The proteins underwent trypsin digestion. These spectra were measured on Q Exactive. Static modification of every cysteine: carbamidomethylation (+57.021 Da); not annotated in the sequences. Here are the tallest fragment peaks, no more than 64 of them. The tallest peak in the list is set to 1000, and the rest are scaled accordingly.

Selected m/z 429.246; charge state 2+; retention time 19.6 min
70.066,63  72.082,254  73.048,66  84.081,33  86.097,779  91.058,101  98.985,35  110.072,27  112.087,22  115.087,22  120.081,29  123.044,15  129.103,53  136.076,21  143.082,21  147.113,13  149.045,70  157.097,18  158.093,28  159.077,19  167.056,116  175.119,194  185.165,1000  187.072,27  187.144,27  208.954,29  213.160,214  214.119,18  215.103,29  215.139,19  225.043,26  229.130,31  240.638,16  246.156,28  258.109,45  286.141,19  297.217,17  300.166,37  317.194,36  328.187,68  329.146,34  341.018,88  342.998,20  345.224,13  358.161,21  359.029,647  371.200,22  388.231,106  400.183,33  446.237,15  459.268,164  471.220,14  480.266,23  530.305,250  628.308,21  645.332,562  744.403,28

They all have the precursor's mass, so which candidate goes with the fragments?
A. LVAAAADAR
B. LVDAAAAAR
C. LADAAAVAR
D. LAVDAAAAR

(B)

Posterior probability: 0.99
Annotation: 72.082: immonium V | 86.097: immonium L/I | 112.087: immonium R-NH3 | 115.087: internal AA-CO | 143.082: internal AA | 158.093: y(1)-NH3 | 159.077: internal DA-CO | 175.119: y(1) | 185.165: a(2) | 187.072: internal DA | 213.160: b(2) | 214.119: internal AAA | 215.103: internal VD | 229.130: y(2)-NH3 | 246.156: y(2) | 258.109: internal DAA | 286.141: internal VDA | 300.166: y(3)-NH3 | 317.194: y(3) | 328.187: b(3) | 329.146: internal DAAA | 371.200: y(4)-NH3 | 388.231: y(4) | 459.268: y(5) | 530.305: y(6) | 628.308: y(7)-NH3 | 645.332: y(7) | 744.403: y(8)